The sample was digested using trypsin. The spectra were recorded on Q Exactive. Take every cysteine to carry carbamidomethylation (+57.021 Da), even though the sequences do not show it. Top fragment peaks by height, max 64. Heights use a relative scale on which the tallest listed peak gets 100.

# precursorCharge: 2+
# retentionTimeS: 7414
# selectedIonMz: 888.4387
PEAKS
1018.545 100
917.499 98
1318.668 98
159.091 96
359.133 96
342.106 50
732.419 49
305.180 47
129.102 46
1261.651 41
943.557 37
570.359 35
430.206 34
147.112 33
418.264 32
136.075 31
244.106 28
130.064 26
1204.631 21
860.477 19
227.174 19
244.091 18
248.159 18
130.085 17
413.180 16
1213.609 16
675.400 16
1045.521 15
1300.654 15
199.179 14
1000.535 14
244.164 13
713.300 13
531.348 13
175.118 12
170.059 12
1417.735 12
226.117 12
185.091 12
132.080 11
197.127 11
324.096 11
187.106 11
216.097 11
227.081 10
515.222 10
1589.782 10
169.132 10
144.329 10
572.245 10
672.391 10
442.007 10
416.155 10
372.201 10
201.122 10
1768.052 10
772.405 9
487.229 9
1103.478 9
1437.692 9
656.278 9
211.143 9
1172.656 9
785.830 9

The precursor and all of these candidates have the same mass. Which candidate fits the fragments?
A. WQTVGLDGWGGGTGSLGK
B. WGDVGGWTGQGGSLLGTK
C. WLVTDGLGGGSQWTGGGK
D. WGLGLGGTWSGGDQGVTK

B, i.e. WGDVGGWTGQGGSLLGTK. Matched b and y fragment ions: 2 for A, 19 for B, 2 for C and 4 for D.

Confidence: very strong, 99%
Peak assignments:
| m/z | ion |
|---|---|
| 129.10 | y1-H2O |
| 130.09 | y1-NH3 |
| 147.11 | y1 |
| 159.09 | Imm-W |
| 199.18 | internal-LL-CO |
| 201.12 | internal-SL |
| 227.17 | internal-LL |
| 244.11 | b2 |
| 248.16 | y2 |
| 305.18 | y3 |
| 359.13 | b3 |
| 418.26 | y4 |
| 487.23 | a5 |
| 515.22 | b5 |
| 531.35 | y5 |
| 572.25 | b6 |
| 675.40 | y7 |
| 732.42 | y8 |
| 860.48 | y9 |
| 917.50 | y10 |
| 1000.54 | y11-H2O |
| 1018.55 | y11 |
| 1204.63 | y12 |
| 1261.65 | y13 |
| 1300.65 | y14-H2O |
| 1318.67 | y14 |
| 1417.74 | y15 |
| 1589.78 | y17 |